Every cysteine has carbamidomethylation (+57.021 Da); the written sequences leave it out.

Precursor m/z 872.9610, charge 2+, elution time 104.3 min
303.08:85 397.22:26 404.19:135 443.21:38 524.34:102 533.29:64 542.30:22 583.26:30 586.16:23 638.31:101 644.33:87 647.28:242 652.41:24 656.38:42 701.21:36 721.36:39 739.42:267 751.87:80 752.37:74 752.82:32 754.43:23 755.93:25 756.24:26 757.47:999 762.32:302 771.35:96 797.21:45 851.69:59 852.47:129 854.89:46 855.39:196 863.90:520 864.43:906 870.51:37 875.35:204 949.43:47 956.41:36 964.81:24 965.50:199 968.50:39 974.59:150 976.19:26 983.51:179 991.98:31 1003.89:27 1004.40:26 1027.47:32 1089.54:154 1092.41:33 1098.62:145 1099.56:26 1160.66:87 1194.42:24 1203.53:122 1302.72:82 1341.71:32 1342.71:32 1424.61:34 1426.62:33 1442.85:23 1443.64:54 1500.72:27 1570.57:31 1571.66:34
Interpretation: IETVVNDVIDNETGAR (99%)
Mods: none | Chemical formula: C72H121N21O29 | Precursor error: +24.9 ppm | Intensity explained: 49% | Bond coverage: 11 of 15 | Source protein: 4Fe-4S ferredoxin-type domain-containing protein (dsmv_0154, S7V1P8) | Residues: 30-45 | Neutral mass: 1743.907 Da
Matched peaks: 303.08 = y3; 404.19 = y4; 443.21 = b4; 524.34 = b5-H2O; 533.29 = y5; 542.30 = b5; 638.31 = b6-H2O; 647.28 = y6; 656.38 = b6; 751.87 = y14(2+); 754.43 = b7-NH3; 762.32 = y7; 771.35 = b7; 852.47 = b8-H2O; 863.90 = p-H2O(2+); 870.51 = b8; 875.35 = y8; 956.41 = y9-H2O; 965.50 = b9-H2O; 974.59 = y9; 983.51 = b9; 1089.54 = y10; 1098.62 = b10; 1099.56 = b10 isotope; 1203.53 = y11; 1302.72 = y12; 1341.71 = b12; 1342.71 = b12 isotope; 1424.61 = b13-H2O

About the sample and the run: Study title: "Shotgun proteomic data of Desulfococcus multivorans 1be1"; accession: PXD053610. This sample is of Desulfococcus multivorans DSM 2059 origin. Sample conditions: strain: 1be1 (DSM 2059); material: cells; extract: whole-cell lysate, tryptic digest (soluble proteins, shotgun). Digestion: trypsin. The instrument was Bruker Daltonics amaZon series. The fragment scans are low resolution (about ±0.5 m/z).